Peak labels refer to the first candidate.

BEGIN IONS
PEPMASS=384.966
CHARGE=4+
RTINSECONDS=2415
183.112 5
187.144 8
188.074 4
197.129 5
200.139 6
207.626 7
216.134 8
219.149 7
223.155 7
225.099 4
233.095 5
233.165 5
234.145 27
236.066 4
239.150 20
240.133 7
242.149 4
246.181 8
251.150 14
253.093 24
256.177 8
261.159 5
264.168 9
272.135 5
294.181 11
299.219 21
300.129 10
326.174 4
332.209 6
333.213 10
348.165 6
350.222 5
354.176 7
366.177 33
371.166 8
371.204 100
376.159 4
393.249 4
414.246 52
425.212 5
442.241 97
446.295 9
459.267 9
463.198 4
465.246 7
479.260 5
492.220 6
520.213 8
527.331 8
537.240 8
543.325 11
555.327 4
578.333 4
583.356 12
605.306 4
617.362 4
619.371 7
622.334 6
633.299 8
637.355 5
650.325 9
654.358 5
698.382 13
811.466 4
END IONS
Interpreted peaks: 234.145: y2; 333.213: y3; 446.295: y4; 583.356: y5; 698.382: y6; 811.466: y7; 256.177: b2; 371.204: b3; 442.241: b4; 555.327: b5; 216.134: y2-H2O; 239.150: b2-NH3; 354.176: b3-NH3; 425.212: b4-NH3; 414.246: a4; 527.331: a5; 223.155: int(HL-CO); 225.099: int(DH-CO); 242.149: int(AIG); 251.150: int(HL); 253.093: int(DH); 272.135: int(RD); 366.177: int(LDH); 465.246: int(DHLV); 479.260: int(LDHL)
Assignment: VRDAIGNLDHLVSK [0.99]
Molecular formula: C66H113N21O21; Monoisotopic mass: 1535.8420 Da; Cleavages seen: 10 of 13; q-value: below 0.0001; From protein: Dynein heavy chain, cytoplasmic (LMXM_25_0980, E9AXH6); Order not fixed by the main ion series: V1-R2, G6-N7, S13-K14

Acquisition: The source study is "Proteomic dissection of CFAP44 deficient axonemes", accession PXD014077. Material from Leishmania mexicana MHOM/GT/2001/U1103 was analysed. Conditions of this sample: strain: MHOM/GT/2001/U1103 Cas9 T7; material: flagellar skeletons (axonemes) of promastigotes; genotype: parental (Cas9 T7); extract: detergent- and salt-insoluble flagellar skeleton fraction. The digestion used trypsin. Mass spectrometer: Q Exactive. Fragmentation method: HCD.